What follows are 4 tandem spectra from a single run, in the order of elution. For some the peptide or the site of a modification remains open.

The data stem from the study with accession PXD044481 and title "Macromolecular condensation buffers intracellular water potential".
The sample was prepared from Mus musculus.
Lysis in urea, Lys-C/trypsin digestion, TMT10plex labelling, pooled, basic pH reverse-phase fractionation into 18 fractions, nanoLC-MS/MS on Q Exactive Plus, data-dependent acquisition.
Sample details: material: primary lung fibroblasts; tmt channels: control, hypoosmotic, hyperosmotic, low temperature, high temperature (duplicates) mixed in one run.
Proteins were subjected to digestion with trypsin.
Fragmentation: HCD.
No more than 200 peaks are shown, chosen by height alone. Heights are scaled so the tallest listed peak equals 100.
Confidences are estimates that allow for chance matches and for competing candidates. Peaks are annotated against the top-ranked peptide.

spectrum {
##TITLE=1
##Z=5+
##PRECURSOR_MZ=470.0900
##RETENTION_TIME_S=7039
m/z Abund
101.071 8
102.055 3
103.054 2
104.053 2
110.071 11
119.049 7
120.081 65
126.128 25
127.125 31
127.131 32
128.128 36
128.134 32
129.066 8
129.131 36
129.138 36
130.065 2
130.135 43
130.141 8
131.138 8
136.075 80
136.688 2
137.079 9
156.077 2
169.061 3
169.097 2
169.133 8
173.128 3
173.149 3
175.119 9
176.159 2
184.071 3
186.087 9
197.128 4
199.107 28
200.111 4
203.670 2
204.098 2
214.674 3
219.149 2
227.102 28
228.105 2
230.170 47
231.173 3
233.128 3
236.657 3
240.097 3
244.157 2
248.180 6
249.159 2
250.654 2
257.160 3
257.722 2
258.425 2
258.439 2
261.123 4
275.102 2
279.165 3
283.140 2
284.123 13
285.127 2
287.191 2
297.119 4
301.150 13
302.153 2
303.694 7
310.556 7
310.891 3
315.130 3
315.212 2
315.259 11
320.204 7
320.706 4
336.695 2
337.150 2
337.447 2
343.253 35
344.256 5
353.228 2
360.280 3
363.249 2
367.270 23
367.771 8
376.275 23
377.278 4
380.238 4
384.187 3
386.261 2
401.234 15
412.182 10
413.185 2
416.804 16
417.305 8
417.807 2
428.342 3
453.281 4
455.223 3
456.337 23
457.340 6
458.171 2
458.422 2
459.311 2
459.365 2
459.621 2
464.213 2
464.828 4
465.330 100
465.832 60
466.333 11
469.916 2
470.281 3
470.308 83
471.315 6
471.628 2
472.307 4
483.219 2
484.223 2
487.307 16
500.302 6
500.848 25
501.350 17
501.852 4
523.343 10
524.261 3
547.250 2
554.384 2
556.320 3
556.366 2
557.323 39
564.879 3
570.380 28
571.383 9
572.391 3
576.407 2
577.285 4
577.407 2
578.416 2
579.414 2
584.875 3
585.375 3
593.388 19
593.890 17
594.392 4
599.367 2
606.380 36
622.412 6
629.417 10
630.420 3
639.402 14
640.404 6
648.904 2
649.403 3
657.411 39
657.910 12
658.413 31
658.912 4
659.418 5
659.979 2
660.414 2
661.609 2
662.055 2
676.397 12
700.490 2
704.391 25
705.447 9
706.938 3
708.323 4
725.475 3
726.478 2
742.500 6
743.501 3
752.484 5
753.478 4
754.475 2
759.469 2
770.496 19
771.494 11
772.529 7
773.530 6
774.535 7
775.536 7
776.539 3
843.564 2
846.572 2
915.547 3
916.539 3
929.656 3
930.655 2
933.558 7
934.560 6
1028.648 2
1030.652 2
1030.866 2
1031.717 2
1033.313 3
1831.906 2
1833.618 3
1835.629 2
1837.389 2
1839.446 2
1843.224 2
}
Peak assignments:
Imm-Q 101.071
Imm-E 102.055
tag reporter 126.128
tag reporter 127.125
tag reporter 127.131
tag reporter 128.128
tag reporter 128.134
tag reporter 129.131
tag reporter 129.138
tag reporter 130.135
tag reporter 130.141
tag reporter 131.138
Imm-Y 136.075
Imm-Y isotope 137.079
internal AP 169.097
internal PV-CO 169.133
internal GQ 186.087
internal PV 197.128
internal PE-CO 199.107
internal PE-CO isotope 200.111
internal PE 227.102
internal PE isotope 228.105
cleaved tag 230.170
cleaved tag isotope 231.173
internal YP-CO 233.128
internal YP 261.123
internal PEG 284.123
internal PEG isotope 285.127
internal EGQ-H2O 297.119
y4+++ 310.556
y4+++ isotope 310.891
internal EGQ 315.130
a1 315.259
b1 343.253
b1 isotope 344.256
y2++ 367.270
y2++ isotope 367.771
y1 376.275
y1 isotope 377.278
internal PEGQ 412.182
internal PEGQ isotope 413.185
y3++ 416.804
y3++ isotope 417.305
y3++ 2nd isotope 417.807
a2 428.342
b2 456.337
b2 isotope 457.340
y4++ 465.330
y4++ isotope 465.832
y4++ 2nd isotope 466.333
internal PEGQA 483.219
y5++ 500.848
y5++ isotope 501.350
y5++ 2nd isotope 501.852
internal PVK[+229.1629] 554.384
y6-NH3++ 556.366
y6++ 564.879
b3 570.380
b3 isotope 571.383
b3 2nd isotope 572.391
y7-NH3++ 584.875
y7-NH3++ isotope 585.375
y7++ 593.388
y7++ isotope 593.890
y7++ 2nd isotope 594.392
a4 629.417
a4 isotope 630.420
b4-H2O 639.402
b4-H2O isotope 640.404
y8-H2O++ 648.904
y8-NH3++ 649.403
b4 657.411
b4 isotope 658.413
b4 2nd isotope 659.418
a5 742.500
a5 isotope 743.501
b5-H2O 752.484
b5 770.496
b5 isotope 771.494
b6-H2O 915.547
b6-NH3 916.539
y4 929.656
y4 isotope 930.655
b6 933.558
b6 isotope 934.560
Likeliest peptide: [+229.1629]-LINSLYPEGQAPVK[+229.1629]K[+229.1629] as its M+2 isotope
ID confidence: firm
Molecular formula: C100[13C]12H185N22[15N]3O28
Calculated mass: 2343.4135 Da
Bond coverage: 13 of 14
From protein: Transgelin-2 (Tagln2, Q9WVA4)
Organism: Mus musculus

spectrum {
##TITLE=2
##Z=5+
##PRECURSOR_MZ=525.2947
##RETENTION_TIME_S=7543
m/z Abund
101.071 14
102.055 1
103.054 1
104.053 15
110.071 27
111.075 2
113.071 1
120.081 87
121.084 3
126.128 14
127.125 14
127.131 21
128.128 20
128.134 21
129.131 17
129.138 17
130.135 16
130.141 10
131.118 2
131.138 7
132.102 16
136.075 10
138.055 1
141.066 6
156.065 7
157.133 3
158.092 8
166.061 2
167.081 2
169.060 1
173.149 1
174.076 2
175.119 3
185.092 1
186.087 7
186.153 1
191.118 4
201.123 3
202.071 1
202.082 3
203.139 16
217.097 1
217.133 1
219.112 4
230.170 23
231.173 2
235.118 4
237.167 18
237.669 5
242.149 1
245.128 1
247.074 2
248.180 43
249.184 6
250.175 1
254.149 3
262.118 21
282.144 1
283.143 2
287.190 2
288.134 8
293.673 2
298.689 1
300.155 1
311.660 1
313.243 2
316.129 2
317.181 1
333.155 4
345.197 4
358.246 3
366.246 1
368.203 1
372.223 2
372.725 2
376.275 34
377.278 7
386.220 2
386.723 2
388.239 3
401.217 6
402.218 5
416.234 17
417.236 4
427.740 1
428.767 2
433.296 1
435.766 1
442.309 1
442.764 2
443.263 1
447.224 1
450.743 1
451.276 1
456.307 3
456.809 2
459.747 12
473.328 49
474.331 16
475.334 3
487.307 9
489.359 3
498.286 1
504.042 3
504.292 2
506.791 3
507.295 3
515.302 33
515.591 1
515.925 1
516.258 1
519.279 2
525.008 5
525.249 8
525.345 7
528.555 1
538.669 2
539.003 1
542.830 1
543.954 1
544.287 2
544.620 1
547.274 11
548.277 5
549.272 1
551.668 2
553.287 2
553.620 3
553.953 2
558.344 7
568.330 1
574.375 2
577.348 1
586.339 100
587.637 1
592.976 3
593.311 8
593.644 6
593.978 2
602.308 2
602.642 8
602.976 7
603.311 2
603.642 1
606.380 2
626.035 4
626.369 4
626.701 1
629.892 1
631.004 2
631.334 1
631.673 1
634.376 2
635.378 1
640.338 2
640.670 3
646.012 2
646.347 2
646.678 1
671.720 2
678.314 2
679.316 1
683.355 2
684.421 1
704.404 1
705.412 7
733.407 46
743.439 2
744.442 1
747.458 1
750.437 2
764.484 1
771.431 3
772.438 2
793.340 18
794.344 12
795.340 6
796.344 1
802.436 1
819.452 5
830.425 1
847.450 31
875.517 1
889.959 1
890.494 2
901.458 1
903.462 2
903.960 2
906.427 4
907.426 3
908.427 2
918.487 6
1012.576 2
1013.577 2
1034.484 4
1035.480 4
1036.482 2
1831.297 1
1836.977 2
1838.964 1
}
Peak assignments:
Imm-Q 101.071
Imm-E 102.055
Imm-M 104.053
Imm-H 110.071
Imm-H isotope 111.075
Imm-F 120.081
Imm-F isotope 121.084
tag reporter 126.128
tag reporter 127.125
tag reporter 127.131
tag reporter 128.128
tag reporter 128.134
tag reporter 129.131
tag reporter 129.138
tag reporter 130.135
tag reporter 130.141
tag reporter 131.138
cleaved tag 230.170
cleaved tag isotope 231.173
y2++ 237.167
y2++ isotope 237.669
b1 287.190
y1 376.275
y1 isotope 377.278
a2 388.239
b2 416.234
b2 isotope 417.236
y2 473.328
y2 isotope 474.331
y2 2nd isotope 475.334
a3 519.279
b3 547.274
b3 isotope 548.277
y3 574.375
b4 678.314
b4 isotope 679.316
b5 793.340
b5 isotope 794.344
b5 2nd isotope 795.340
b5 3rd isotope 796.344
b6 906.427
b6 isotope 907.426
b6 2nd isotope 908.427
b7 1034.484
b7 isotope 1035.480
b7 2nd isotope 1036.482
Likeliest peptide: [+229.1629]-GEMMDLQHGSLFLK[+229.1629]TPK[+229.1629] as its M+3 isotope
ID confidence: fair
Other candidates: [+229.1629]-GEMMDLQ[+0.9840]HGSLFLK[+229.1629]TPK[+229.1629] as its M+2 isotope, speculative
The extra dalton could be deamidation or an isotope peak.
From protein: L-lactate dehydrogenase A chain (Ldha, P06151)
Organism: Mus musculus

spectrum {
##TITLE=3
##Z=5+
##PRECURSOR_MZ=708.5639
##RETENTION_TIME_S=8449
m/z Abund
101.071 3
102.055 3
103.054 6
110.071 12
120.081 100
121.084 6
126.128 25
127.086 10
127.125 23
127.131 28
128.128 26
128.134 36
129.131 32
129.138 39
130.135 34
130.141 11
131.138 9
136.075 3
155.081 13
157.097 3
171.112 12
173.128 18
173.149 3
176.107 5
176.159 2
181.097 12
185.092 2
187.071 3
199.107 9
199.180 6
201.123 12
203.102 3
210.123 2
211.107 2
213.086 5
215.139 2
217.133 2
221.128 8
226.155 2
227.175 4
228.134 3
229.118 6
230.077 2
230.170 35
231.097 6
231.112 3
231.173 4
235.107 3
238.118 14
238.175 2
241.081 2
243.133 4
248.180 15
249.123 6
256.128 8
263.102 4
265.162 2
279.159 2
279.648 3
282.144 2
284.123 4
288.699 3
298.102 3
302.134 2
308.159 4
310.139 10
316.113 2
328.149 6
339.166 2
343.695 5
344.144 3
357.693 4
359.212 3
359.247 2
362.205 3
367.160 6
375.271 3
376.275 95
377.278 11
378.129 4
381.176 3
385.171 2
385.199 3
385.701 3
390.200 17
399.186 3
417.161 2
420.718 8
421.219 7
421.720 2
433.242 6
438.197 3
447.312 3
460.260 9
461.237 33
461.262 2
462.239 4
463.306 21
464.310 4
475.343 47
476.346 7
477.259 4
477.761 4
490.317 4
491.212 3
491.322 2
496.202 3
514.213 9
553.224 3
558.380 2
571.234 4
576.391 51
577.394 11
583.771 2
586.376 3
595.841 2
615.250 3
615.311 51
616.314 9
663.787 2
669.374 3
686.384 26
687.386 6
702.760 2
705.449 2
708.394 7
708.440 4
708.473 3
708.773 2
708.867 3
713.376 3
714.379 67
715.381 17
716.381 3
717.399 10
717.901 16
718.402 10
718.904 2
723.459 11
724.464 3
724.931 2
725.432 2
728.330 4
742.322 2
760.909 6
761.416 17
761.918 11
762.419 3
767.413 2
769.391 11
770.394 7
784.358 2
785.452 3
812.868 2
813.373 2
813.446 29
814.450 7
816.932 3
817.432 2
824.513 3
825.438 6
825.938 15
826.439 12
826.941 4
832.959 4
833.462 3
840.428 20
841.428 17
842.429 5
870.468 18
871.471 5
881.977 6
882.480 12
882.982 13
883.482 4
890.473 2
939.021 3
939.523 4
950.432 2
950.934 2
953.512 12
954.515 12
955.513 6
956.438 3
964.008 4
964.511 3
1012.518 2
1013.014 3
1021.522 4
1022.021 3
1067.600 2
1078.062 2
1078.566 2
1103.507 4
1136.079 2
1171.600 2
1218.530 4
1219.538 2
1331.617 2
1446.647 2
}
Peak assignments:
Imm-E 102.055
Imm-F 120.081
Imm-F isotope 121.084
tag reporter 126.128
internal PG-CO 127.086
tag reporter 127.125
tag reporter 127.131
tag reporter 128.128
tag reporter 128.134
tag reporter 129.131
tag reporter 129.138
tag reporter 130.135
tag reporter 130.141
tag reporter 131.138
internal PG 155.081
internal GV 157.097
internal PT-CO 171.112
internal TV-CO 173.128
internal PT-H2O 181.097
internal AD 187.071
internal PT 199.107
internal II-CO 199.180
internal TV 201.123
internal TE-CO 203.102
internal TE-H2O 213.086
internal TF-CO 221.128
internal II 227.175
internal DI 229.118
internal ND 230.077
cleaved tag 230.170
internal TE 231.097
internal TF-H2O 231.112
cleaved tag isotope 231.173
internal DF-CO 235.107
internal GPT-H2O 238.118
y2++ 238.175
internal TF 249.123
internal GPT 256.128
internal DF 263.102
internal TEA-H2O 284.123
y3++ 288.699
internal EAD-H2O 298.102
internal TEA 302.134
internal PTE-H2O 310.139
internal EAD 316.113
internal PTE 328.149
internal DID 344.144
y1-NH3 359.247
a1 362.205
y1 376.275
y1 isotope 377.278
internal DFD 378.129
internal GPTE 385.171
b1 390.200
internal PTEA 399.186
internal TEAD 417.161
a2 433.242
b2 461.237
b2 isotope 462.239
y2 475.343
y2 isotope 476.346
internal DIDF 491.212
internal PTEAD 514.213
y3-H2O 558.380
y3 576.391
y3 isotope 577.394
b4 615.311
y26^5 616.314
a5 686.384
a5 isotope 687.386
y4-H2O 705.449
b5 714.379
b5 isotope 715.381
b5 2nd isotope 716.381
y4 723.459
y4 isotope 724.464
y11-H2O++ 767.413
a6 785.452
b6 813.446
b6 isotope 814.450
y5 824.513
y12++ 832.959
y12++ isotope 833.462
b7 870.468
b7 isotope 871.471
y13++ 890.473
y14++ 964.008
y14++ isotope 964.511
y15-H2O++ 1012.518
y15-H2O++ isotope 1013.014
y15++ 1021.522
y15++ isotope 1022.021
y16++ 1078.062
y16++ isotope 1078.566
Likeliest peptide: [+229.1629]-C[+57.0215]APGVVGPTEADIDFDIIRNDNDTFTVK[+229.1629] as its M+1 isotope
ID confidence: firm
Molecular formula: C149[13C]8H247N37[15N]2O51S
Calculated mass: 3536.7863 Da
Bond coverage: 16 of 27
From protein: Filamin-A (Flna, Q8BTM8)
Organism: Mus musculus

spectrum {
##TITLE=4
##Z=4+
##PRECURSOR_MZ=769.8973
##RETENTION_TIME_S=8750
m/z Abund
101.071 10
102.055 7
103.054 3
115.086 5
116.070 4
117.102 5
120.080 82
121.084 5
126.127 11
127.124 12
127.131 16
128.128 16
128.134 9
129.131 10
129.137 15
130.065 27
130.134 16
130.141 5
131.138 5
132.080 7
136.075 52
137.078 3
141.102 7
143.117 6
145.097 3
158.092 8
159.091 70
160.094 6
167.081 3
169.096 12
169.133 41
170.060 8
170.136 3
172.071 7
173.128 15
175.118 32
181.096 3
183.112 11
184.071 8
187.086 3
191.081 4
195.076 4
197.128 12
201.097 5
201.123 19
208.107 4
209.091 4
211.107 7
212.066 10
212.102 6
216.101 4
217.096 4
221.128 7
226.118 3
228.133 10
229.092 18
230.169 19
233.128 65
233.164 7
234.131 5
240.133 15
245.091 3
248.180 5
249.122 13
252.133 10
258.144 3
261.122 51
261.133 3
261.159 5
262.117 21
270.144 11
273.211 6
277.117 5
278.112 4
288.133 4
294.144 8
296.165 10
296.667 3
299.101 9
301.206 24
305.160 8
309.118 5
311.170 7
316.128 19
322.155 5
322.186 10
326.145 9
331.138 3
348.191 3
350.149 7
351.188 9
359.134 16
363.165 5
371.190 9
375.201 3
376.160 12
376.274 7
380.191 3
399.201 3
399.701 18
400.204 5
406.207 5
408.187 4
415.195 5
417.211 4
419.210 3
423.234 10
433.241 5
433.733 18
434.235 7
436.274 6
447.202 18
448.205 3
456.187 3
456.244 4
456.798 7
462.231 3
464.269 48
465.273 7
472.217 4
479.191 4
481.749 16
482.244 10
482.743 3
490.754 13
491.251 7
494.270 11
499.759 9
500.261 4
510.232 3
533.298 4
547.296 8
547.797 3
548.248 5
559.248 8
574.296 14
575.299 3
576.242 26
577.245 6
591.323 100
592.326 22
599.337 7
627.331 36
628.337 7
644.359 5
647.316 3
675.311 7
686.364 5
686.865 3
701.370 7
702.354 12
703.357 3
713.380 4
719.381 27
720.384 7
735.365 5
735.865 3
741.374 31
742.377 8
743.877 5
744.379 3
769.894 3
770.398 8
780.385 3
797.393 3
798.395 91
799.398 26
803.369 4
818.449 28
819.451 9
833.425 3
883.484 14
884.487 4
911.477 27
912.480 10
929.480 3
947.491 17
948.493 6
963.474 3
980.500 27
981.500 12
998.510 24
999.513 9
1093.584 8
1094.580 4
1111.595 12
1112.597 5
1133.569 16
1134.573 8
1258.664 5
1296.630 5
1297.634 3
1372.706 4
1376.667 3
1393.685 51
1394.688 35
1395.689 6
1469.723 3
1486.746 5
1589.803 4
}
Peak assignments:
Imm-Q 101.071
Imm-E 102.055
Imm-F 120.080
Imm-F isotope 121.084
tag reporter 126.127
tag reporter 127.124
tag reporter 127.131
tag reporter 128.128
tag reporter 128.134
tag reporter 129.131
tag reporter 129.137
tag reporter 130.134
tag reporter 130.141
tag reporter 131.138
Imm-Y 136.075
Imm-Y isotope 137.078
internal PA-CO 141.102
y1-NH3 158.092
Imm-W 159.091
Imm-W isotope 160.094
internal PA 169.096
internal PV-CO 169.133
internal PV-CO isotope 170.136
internal NG 172.071
internal IS-CO 173.128
y1 175.118
internal IS-H2O 183.112
internal PV 197.128
internal NN-CO 201.097
internal IS 201.123
internal NP 212.102
internal TF-CO 221.128
internal QP 226.118
internal VQ 228.133
internal NN 229.092
cleaved tag 230.169
internal PY-CO 233.128
internal LF-CO 233.164
internal PY-CO isotope 234.131
internal GIS-H2O 240.133
internal TF 249.122
internal PAT-H2O 252.133
internal GIS 258.144
internal PY 261.122
internal LF 261.159
internal FN 262.117
internal PAT 270.144
a1 273.211
internal YN 278.112
internal WE-CO 288.133
y5++ 296.165
y5++ isotope 296.667
b1 301.206
y2-NH3 305.160
internal NPV 311.170
internal WE 316.128
internal YW-CO 322.155
y2 322.186
internal NNP 326.145
internal SLF 348.191
internal YW 350.149
y6-H2O++ 351.188
internal LFN 375.201
internal FNN 376.160
y3-NH3 406.207
internal WEV 415.195
internal PATF 417.211
y3 423.234
a2 436.274
internal PYW 447.202
internal PYW isotope 448.205
internal SLFN 462.231
b2 464.269
b2 isotope 465.273
internal YWE 479.191
y4 494.270
y5-NH3 574.296
y5-NH3 isotope 575.299
internal PYWE 576.242
internal PYWE isotope 577.245
y5 591.323
y5 isotope 592.326
a3 599.337
b3 627.331
b3 isotope 628.337
internal PYWEV 675.311
y6-H2O 701.370
y6-NH3 702.354
y6-NH3 isotope 703.357
a4 713.380
y6 719.381
y6 isotope 720.384
b4 741.374
b4 isotope 742.377
a5 770.398
b5-H2O 780.385
b5 798.395
b5 isotope 799.398
internal PYWEVQ 803.369
y7 818.449
y7 isotope 819.451
a6 883.484
a6 isotope 884.487
b6 911.477
b6 isotope 912.480
y8-H2O 929.480
y8 947.491
y8 isotope 948.493
b7-H2O 980.500
b7-H2O isotope 981.500
b7 998.510
b7 isotope 999.513
b8-H2O 1093.584
b8-H2O isotope 1094.580
b8 1111.595
b8 isotope 1112.597
y9 1133.569
y9 isotope 1134.573
b9 1258.664
y10 1296.630
y10 isotope 1297.634
b10 1372.706
y11-NH3 1376.667
y11 1393.685
y11 isotope 1394.688
y11 2nd isotope 1395.689
b11-NH3 1469.723
b11 1486.746
y13 1589.803
Likeliest peptide: [+229.1629]-AYYNGISLFNNPVPYWEVQPATFR as its M+1 isotope
ID confidence: firm
Molecular formula: C144[13C]4H208N33[15N]O38
Calculated mass: 3074.5493 Da
Bond coverage: 22 of 23
From protein: Biglycan (Bgn, P28653)
Organism: Mus musculus